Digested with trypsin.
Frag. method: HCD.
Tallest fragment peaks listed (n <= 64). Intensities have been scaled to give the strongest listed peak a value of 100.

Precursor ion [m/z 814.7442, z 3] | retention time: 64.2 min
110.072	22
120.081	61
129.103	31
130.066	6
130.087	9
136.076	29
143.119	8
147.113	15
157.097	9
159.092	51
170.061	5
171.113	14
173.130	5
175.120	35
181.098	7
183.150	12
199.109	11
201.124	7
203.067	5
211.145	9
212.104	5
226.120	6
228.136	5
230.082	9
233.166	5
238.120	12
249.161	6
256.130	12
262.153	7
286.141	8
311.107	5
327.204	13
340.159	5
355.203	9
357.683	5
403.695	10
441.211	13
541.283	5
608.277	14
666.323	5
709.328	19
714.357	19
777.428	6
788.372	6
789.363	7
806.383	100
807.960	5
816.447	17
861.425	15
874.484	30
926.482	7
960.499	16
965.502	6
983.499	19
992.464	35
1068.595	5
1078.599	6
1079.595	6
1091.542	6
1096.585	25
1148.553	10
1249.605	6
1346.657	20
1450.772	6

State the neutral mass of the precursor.
Computed: 2441.211 Da. Method: (m/z − 1.00728) × 3.

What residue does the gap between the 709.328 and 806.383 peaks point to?
Subtraction gives 97.055, which matches the residue mass of proline (P) (97.053).

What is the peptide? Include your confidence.
TTHTPQFLGLPTGVWPTGGGFDR (99%)

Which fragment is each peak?
m/z 110.072: H immonium
m/z 120.081: F immonium
m/z 129.103: int. GV-CO
m/z 143.119: int. LG-CO
m/z 157.097: int. GV
m/z 159.092: W immonium
m/z 171.113: int. LG
m/z 175.120: y1
m/z 181.098: int. TP-H2O
m/z 183.150: int. LP-CO
m/z 199.109: int. TP
m/z 211.145: int. LP
m/z 212.104: b4-H2O²⁺
m/z 226.120: int. PQ
m/z 238.120: int. PTG-H2O
m/z 256.130: int. PTG
m/z 340.159: b3
m/z 403.695: y8²⁺
m/z 441.211: b4
m/z 541.283: int. PTGVW
m/z 608.277: y6
m/z 666.323: b6
m/z 709.328: y7
m/z 788.372: y8-H2O
m/z 789.363: y8-NH3
m/z 806.383: y8
m/z 926.482: b8
m/z 983.499: b9
m/z 992.464: y9
m/z 1068.595: a10
m/z 1091.542: y10
m/z 1096.585: b10
m/z 1148.553: y11
m/z 1249.605: y12
m/z 1346.657: y13
m/z 1450.772: b14

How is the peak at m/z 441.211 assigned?
m/z 441.211, ion b4, the first 4 residues (TTHT), charge 1+.

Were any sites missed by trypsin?
Missed sites: 0.